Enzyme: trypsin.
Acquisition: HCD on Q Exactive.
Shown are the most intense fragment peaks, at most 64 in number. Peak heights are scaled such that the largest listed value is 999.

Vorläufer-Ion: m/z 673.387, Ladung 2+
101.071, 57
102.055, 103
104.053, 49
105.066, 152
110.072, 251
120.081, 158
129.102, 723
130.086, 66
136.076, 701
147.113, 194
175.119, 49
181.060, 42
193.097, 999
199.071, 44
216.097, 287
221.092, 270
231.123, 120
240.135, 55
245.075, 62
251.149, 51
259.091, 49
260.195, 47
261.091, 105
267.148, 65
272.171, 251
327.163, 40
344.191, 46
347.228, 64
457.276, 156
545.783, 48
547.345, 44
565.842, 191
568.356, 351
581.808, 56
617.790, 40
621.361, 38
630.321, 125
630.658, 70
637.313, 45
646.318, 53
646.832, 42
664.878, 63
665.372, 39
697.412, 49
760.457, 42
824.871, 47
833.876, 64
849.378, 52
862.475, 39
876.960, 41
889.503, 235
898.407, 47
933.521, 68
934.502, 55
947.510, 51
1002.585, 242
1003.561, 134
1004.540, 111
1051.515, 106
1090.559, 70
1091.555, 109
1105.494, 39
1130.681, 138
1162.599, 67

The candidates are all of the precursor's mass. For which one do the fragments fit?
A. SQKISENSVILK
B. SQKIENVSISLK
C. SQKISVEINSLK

B. Matched b and y fragment ions: 9 for A, 12 for B and 10 for C.

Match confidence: 99%
Interpreted peaks: Q immonium = 101.071; E immonium = 102.055; y1-H2O = 129.102; y1-NH3 = 130.086; y1 = 147.113; b2-NH3 = 199.071; b2 = 216.097; y2 = 260.195; b3-NH3 = 327.163; b3 = 344.191; y3 = 347.228; b4 = 457.276; y5 = 547.345; y10++ = 565.842; y11-NH3++ = 621.361; parent-NH3++ = 664.878; y7 = 760.457; y8 = 889.503; y9 = 1002.585; y10 = 1130.681